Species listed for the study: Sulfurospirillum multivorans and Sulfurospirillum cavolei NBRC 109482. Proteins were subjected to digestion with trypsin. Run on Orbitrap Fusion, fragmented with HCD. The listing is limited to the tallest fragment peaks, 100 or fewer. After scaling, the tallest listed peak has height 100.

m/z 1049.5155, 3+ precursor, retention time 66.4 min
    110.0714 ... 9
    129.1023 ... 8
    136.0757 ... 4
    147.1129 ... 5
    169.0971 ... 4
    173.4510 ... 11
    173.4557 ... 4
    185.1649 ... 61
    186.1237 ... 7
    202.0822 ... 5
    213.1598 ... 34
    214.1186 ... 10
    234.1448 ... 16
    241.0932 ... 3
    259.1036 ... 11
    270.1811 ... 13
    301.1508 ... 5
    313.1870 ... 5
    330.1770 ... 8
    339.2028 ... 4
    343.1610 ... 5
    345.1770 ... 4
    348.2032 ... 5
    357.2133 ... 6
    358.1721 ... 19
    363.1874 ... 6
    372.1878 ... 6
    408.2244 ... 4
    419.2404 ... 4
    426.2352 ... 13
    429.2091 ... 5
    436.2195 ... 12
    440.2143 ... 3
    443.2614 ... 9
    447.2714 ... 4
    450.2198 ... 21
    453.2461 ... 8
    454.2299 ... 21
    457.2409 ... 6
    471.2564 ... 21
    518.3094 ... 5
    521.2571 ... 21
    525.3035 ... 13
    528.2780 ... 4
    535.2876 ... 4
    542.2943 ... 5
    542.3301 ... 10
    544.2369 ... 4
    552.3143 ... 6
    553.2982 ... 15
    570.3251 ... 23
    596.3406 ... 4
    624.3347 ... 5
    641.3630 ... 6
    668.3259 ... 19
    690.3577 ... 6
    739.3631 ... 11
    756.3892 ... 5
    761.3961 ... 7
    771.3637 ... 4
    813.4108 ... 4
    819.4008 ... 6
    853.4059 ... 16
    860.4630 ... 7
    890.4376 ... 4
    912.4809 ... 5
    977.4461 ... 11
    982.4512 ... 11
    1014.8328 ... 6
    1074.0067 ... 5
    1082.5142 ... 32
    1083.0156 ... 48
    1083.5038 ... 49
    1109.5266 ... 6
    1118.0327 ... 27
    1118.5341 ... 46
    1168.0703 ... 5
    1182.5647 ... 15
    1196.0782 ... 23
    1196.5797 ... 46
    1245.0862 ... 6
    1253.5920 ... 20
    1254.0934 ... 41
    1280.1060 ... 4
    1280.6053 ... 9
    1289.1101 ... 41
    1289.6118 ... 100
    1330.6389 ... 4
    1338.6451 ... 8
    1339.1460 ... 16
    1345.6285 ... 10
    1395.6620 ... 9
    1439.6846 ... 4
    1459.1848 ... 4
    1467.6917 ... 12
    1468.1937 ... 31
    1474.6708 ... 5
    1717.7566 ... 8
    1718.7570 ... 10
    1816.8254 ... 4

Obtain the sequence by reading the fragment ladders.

The neutral mass calculated from the precursor m/z 1049.5155 and charge 3+ is 3145.525 Da.

y series, read from the C-terminus, beginning at water plus a proton (19.018):
y1 147.1129: +128.0951 = K
y2 234.1448: +87.0319 = S
y3 363.1874: +129.0426 = E
y4 450.2198: +87.0324 = S
y5 521.2571: +71.0373 = A
y6 668.3259: +147.0688 = F
y7 739.3631: +71.0372 = A
y8 853.4059: +114.0428 = N
y9 982.4512: +129.0453 = E
y10 1083.5038: +101.0526 = T
y11 1182.5647: +99.0609 = V
y12 1345.6285: +163.0638 = Y
y13 1474.6708: +129.0423 = E
y15 1717.7566: +243.0858 = maybe D + Q, or E + N, or G + W; order not shown
y16 1816.8254: +99.0688 = V
How far from the last y ion to MH+? 1329.71 = a gap (residues unknown)

b series, N-terminal end first, starting from the mass of a proton (1.007):
b2 213.1598: +212.1525 = maybe L/I + V; order not shown
b3 270.1811: +57.0213 = G
b4 357.2133: +87.0322 = S
b5 471.2564: +114.0431 = N
b6 570.3251: +99.0687 = V
b7 641.3630: +71.0379 = A
b8 756.3892: +115.0262 = D
b9 813.4108: +57.0216 = G
b10 912.4809: +99.0701 = V

Given the precursor mass, the b ion at 912.4809 and the y ion at 1816.8254 break bonds that are 418.23 apart: a gap (residues unknown)

Result: [212.1525]GSNVADGV[418.23]V[243.0858]EYVTENAFASESK, incomplete where a mass is shown.

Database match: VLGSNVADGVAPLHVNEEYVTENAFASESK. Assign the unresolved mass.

- VL: calculated 212.152, observed 212.1525
- APLH: calculated 418.233, observed 418.23
- NE: calculated 243.086, observed 243.0858
Calculated mass 3145.520 Da; observed 3145.525 Da.

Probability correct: 0.99
What each peak is:
y(24) 2+ isotope 1289.6118
a(2) 185.1649
y(10) 1083.5038
y(19) 2+ isotope 1083.0156
y(22) 2+ isotope 1196.5797
y(20) 2+ isotope 1118.5341
y(23) 2+ isotope 1254.0934
y(24) 2+ 1289.1101
b(2) 213.1598
y(19) 2+ 1082.5142
y(28) 2+ isotope 1468.1937
y(20) 2+ 1118.0327
b(6) 570.3251
y(22) 2+ 1196.0782
y(4) 450.2198
b(5)-NH3 454.2299
b(5) 471.2564
y(5) 521.2571
y(23) 2+ 1253.5920
int. GSNV 358.1721
y(6) 668.3259
y(8) 853.4059
y(2) 234.1448
y(25) 2+ isotope 1339.1460
b(6)-NH3 553.2982
y(11) 1182.5647
b(3) 270.1811
y(28) 2+ 1467.6917
int. GSN 259.1036
y(9) 982.4512
y(7) 739.3631
y(17) 2+ 977.4461
y(12) 1345.6285
a(6) 542.3301
y(15) isotope 1718.7570
int. NV 214.1186
y(26) 2+ 1395.6620
y(24)-NH3 2+ 1280.6053
imm. H 110.0714
a(5) 443.2614
y(25) 2+ 1338.6451
b(5)-H2O 453.2461
y(1)-H2O 129.1023
y(15) 1717.7566
int. NV-CO 186.1237
y(3) 363.1874
y(23)-NH3 2+ 1245.0862
b(7) 641.3630
b(4) 357.2133
int. LGSN 372.1878
int. PLHVNE 690.3577
b(6)-H2O 552.3143
y(20)-NH3 2+ 1109.5266
int. SN 202.0822
y(13) 1474.6708
b(8) 756.3892
b(7)-NH3 624.3347
b(10) 912.4809
int. VNE 343.1610
int. SNV 301.1508
y(19)-NH3 2+ 1074.0067
int. PLH 348.2032
y(1) 147.1129
int. AP 169.0971
b(9) 813.4108
b(4)-H2O 339.2028
int. PLHV 447.2714
imm. Y 136.0757
y(16) 1816.8254
int. APLH 419.2404
y(28)-NH3 2+ 1459.1848
y(3)-H2O 345.1770
y(24)-H2O 2+ 1280.1060
int. GSN-H2O 241.0932